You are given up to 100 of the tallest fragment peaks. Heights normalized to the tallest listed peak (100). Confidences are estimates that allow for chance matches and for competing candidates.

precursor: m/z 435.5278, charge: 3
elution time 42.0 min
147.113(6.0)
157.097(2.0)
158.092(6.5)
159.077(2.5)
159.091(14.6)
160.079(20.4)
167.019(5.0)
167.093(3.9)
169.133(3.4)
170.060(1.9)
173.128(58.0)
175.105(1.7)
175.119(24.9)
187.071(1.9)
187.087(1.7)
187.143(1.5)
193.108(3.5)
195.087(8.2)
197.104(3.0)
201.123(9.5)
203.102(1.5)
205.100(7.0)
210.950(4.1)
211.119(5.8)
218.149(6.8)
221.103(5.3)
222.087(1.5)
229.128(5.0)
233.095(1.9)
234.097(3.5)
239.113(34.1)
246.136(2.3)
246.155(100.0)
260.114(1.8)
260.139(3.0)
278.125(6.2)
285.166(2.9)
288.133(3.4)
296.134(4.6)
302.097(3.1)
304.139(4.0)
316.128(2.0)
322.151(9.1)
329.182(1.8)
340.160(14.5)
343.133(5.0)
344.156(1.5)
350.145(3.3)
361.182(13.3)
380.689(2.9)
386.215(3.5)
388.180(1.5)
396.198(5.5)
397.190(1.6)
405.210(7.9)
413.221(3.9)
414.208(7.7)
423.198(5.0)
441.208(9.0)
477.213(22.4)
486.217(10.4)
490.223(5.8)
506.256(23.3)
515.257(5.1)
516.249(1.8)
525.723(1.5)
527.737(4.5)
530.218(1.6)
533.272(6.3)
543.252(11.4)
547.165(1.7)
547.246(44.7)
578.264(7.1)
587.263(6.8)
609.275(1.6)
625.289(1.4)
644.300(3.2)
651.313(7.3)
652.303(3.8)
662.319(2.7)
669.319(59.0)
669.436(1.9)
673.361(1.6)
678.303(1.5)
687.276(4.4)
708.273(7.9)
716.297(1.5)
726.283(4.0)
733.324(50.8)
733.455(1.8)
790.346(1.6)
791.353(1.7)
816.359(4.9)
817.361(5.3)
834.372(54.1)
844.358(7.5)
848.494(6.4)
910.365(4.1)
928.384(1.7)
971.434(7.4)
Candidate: MTTHTWGEDAR
Probability correct: 99%
Formula: C54H81N17O19S
Monoisotopic mass: 1303.5615 Da
Bond coverage: 10 of 10
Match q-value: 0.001
Source protein: Neuroendocrine convertase 2 (Pcsk2, P28841)
Peptide ends: one end was not made by the enzyme
Stretches of unproven order: none
What each peak is: y1 = 175.119, y2 = 246.155, y3 = 361.182, y4 = 490.223, y5 = 547.246, y6 = 733.324, y7 = 834.372, y8 = 971.434, y8++ = 486.217, y10++ = 587.263, b2 = 233.095, y1-NH3 = 158.092, y2-NH3 = 229.128, y3-NH3 = 344.156, y6-NH3 = 716.297, y7-H2O = 816.359, y8-H2O++ = 477.213, y9-H2O++ = 527.737, y10-H2O++ = 578.264, b3-H2O = 316.128, a2 = 205.100, int GE-CO = 159.077, int TT-CO = 175.105, int GE = 187.071, int TT = 203.102, int TH-CO = 211.119, int TH-H2O = 221.103, int TH = 239.113, int TW-CO = 260.139, int TW = 288.133, int GED = 302.097, int TTH-H2O = 322.151, int TTH = 340.160, int TTHT = 441.208, imm W = 159.091

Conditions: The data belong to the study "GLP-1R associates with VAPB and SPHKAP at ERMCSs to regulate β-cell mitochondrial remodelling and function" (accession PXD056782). Sample species: Rattus norvegicus. The study asks how the activated GLP-1 receptor in pancreatic beta cells links to mitochondrial remodelling. Anti-FLAG co-immunoprecipitates from rat INS-1 832/3 cells stably expressing SNAP/FLAG-tagged human GLP-1R were analysed by label-free LC-MS/MS to define receptor interactors under vehicle versus brief agonist stimulation. Digestion: trypsin. Instrument: Q Exactive, HCD.